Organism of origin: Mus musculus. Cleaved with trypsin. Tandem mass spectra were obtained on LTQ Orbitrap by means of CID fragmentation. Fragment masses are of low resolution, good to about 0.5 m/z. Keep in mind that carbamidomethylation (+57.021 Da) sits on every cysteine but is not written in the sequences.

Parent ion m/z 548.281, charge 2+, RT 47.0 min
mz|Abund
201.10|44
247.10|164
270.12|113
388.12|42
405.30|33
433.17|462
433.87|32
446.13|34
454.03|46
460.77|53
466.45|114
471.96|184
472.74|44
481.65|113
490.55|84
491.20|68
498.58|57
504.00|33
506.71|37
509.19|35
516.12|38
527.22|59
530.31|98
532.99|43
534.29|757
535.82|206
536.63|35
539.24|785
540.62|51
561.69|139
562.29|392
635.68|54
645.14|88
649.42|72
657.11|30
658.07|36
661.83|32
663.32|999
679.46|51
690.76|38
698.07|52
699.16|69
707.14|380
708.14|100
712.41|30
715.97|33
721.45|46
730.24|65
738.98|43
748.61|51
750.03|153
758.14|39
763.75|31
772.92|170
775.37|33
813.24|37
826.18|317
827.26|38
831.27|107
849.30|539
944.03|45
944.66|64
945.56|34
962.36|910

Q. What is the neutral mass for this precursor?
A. 1094.547 Da, obtained as 2 × (m/z − 1.00728).

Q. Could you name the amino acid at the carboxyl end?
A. The residue is aspartate (D).

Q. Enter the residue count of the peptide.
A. It contains 10 residues.

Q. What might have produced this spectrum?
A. GLVYETSVLD
Match probability: 0.99
Not ruled out: none close

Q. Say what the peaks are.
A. 247.10 (y2); 270.12 (b3); 405.30 (a4); 433.17 (y4 or b4); 516.12 (y5-H2O); 534.29 (y5); 539.24 (p-H2O^2); 562.29 (b5); 645.14 (b6-H2O or y6-H2O); 663.32 (y6 or b6); 826.18 (y7); 827.26 (y7+i); 831.27 (b8-H2O); 849.30 (b8); 962.36 (b9)

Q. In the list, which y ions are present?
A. y2, y5 and y7.

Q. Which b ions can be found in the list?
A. b3, b5, b8 and b9.